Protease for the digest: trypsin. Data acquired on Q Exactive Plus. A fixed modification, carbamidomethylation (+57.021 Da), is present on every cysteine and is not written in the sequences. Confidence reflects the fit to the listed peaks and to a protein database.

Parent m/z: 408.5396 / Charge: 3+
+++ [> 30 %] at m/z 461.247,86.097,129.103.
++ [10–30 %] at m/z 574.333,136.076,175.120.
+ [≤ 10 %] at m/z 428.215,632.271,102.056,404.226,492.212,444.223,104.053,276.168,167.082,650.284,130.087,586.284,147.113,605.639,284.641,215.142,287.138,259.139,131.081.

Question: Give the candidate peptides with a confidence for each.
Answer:
  KDTM[+15.9949]ASIGQTR [99%]

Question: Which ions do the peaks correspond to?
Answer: 461.247 is y(4), 86.097 is Imm-L/I, 574.333 is y(5), 175.120 is y(1), 428.215 is b(4)-CH4SO, 632.271 is b(6)-H2O, 404.226 is y(3), 492.212 is b(4), 444.223 is y(4)-NH3, 104.053 is Imm-M, 276.168 is y(2), 650.284 is b(6), 586.284 is b(6)-CH4SO, 287.138 is internal GQT, 259.139 is y(2)-NH3

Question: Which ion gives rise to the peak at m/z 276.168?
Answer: m/z 276.168 is labelled y(2), which refers to the last 2 residues (TR), charge 1+.

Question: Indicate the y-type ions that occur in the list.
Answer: y1, y2, y3, y4 and y5.

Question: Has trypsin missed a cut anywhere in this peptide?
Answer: The enzyme failed to cut after K1, giving a count of 1.